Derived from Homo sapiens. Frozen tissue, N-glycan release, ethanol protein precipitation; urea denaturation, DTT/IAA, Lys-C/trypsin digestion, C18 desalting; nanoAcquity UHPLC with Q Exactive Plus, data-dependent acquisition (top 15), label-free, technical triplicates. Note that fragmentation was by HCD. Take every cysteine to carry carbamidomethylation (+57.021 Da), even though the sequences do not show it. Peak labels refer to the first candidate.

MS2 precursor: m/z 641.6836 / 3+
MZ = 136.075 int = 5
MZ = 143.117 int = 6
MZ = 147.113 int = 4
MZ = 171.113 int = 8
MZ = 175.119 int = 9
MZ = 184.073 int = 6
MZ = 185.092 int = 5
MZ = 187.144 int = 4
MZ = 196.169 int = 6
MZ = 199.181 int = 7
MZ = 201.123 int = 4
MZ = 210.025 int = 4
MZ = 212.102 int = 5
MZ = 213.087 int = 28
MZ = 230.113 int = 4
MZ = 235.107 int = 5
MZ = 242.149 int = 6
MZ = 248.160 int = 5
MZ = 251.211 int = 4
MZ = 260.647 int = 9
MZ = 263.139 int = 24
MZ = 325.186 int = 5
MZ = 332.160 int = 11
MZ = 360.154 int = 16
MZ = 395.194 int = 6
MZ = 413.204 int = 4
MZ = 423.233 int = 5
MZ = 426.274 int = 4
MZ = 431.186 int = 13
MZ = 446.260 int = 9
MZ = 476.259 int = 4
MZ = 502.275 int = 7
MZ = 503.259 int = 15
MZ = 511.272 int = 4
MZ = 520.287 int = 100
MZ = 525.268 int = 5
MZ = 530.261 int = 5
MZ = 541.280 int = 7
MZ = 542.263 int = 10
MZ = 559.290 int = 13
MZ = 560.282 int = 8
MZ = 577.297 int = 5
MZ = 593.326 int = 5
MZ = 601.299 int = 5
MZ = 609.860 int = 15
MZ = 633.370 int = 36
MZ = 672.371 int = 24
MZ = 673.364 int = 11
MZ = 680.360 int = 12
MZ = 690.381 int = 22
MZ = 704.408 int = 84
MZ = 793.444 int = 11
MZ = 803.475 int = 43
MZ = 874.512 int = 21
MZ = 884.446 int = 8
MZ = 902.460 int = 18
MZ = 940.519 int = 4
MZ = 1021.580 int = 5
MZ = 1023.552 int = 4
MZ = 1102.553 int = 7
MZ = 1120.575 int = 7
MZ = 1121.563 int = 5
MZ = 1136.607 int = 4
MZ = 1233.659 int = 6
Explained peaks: {"175.119": "y1+ +R", "423.233": "y3+ +TF", "520.287": "y4+ +P", "260.647": "y4++", "633.370": "y5+ +I", "704.408": "y6+ +A", "803.475": "y7+ +V", "874.512": "y8+ +A", "1021.580": "y9+ +F", "1136.607": "y10+ +D", "1233.659": "y11+ +P", "230.113": "b2+ +QT", "577.297": "b5+ +ISF", "690.381": "b6+ +I", "902.460": "b8+ +PD", "1120.575": "b10+ +FA", "502.275": "y4-H2O+", "503.259": "y4-NH3+", "212.102": "b2-H2O+", "213.087": "b2-NH3+", "325.186": "b3-H2O+", "413.204": "b4-NH3+", "559.290": "b5-H2O+", "672.371": "b6-H2O+", "884.446": "b8-H2O+", "1102.553": "b10-H2O+", "143.117": "internal AV-CO", "171.113": "internal AV", "201.123": "internal IS", "235.107": "internal SF", "242.149": "internal AVA", "360.154": "internal PDF", "530.261": "internal PDFAV", "601.299": "internal PDFAVA"}
Leading candidate: QTISFIPDFAVAIPTFR [almost certain, 99%]
Modifications: none | Monoisotopic mass: 1922.0302 Da | Error: -0.6 ppm | From protein: Collagen alpha-3(VI) chain (COL6A3, P12111) | Position in protein: 1176-1192 | Precursor neutral mass: 1922.029 Da | Residues whose order the peaks leave open: Q1-T2, I3-F5, T15-F16